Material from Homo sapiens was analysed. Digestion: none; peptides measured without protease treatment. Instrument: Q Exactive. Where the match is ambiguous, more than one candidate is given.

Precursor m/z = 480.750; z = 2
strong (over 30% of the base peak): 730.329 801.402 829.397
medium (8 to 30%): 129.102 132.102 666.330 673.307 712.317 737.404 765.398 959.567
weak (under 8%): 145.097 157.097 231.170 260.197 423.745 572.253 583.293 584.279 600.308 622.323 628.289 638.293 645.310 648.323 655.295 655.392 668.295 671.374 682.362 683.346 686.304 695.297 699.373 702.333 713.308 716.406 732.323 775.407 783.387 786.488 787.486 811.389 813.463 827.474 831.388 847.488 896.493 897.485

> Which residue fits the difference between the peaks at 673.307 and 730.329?
gap=57.022; residue=glycine (G); residue mass=57.021

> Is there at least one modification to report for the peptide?
Yes. Modification entry: oxidation on M1.

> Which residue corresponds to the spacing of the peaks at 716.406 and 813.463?
The distance between the peaks is 97.057, which fits the residue mass of proline (P), 97.053.

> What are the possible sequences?
M[+15.9949]PRNGTGVL (confidence 0.99)

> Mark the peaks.
ion	m/z
y1	132.102
y2	231.170
y7	716.406
y8	813.463
b6	673.307
b7	730.329
b8	829.397
y7-17	699.373
b6-18	655.295
b7-64	666.330
b7-18	712.317
b7-17	713.308
b8-64	765.398
b8-18	811.389
a6	645.310
a7	702.333
a8	801.402
int. GV-28	129.102
int. GV	157.097
int. PRNGTG	583.293